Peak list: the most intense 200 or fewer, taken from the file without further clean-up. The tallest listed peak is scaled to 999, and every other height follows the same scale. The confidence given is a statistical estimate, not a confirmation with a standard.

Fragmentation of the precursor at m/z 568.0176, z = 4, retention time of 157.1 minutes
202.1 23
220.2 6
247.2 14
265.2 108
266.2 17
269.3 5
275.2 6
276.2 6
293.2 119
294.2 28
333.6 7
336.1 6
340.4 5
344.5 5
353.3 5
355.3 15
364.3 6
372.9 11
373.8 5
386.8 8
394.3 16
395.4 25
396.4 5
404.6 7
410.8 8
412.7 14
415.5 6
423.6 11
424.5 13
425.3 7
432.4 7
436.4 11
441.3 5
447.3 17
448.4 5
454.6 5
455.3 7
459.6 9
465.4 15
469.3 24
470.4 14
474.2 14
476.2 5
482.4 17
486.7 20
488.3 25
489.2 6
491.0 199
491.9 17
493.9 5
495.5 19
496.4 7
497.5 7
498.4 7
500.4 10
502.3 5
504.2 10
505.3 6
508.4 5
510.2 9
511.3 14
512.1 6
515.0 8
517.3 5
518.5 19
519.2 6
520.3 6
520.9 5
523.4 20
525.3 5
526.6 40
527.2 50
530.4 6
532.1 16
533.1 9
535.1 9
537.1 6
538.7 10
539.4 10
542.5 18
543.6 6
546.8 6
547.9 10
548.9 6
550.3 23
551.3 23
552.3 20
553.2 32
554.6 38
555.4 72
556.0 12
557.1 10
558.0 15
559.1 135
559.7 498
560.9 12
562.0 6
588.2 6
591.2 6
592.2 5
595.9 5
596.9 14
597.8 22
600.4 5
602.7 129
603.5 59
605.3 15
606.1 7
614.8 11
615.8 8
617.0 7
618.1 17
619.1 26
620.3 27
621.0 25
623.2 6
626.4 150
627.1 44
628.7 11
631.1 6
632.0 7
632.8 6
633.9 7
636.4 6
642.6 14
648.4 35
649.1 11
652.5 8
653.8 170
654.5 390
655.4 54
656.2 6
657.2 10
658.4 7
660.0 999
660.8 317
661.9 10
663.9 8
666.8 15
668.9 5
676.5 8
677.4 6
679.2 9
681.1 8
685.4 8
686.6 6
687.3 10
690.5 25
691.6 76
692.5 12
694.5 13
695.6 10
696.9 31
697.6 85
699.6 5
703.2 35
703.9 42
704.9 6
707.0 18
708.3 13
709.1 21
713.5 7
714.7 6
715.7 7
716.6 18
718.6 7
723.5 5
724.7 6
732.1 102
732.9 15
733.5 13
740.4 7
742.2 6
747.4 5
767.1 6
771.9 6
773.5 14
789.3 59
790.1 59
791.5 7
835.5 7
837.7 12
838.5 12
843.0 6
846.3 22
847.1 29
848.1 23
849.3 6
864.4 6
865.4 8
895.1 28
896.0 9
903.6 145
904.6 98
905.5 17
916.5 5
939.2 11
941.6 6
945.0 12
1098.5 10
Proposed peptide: YETANNNGVAHFLEHMFFK
Match probability: 99%
Modifications: none
Error: -0.4 ppm
Share of listed intensity explained: 26%
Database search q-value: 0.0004
Observed mass: 2268.041 Da
Residues whose order the peaks leave open: Y1-E2, G8-K19
Labelled peaks: 265.2 is a2, 293.2 is b2, 602.7 is y15 3+, 626.4 is y16 3+, 660.0 is b12 2+ or y17 3+, 732.1 is y12 2+

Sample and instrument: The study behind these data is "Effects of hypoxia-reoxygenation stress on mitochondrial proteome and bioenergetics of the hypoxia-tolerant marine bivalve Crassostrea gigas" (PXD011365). Sample: Magallana gigas. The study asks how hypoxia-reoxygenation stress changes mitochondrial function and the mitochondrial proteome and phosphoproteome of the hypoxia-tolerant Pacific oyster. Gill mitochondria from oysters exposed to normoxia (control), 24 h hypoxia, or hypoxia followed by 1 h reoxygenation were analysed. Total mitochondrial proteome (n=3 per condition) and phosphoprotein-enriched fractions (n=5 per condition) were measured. Enzyme used for proteolysis: trypsin. Ions fragmented via CID. Fragment m/z values are accurate only to about 0.5.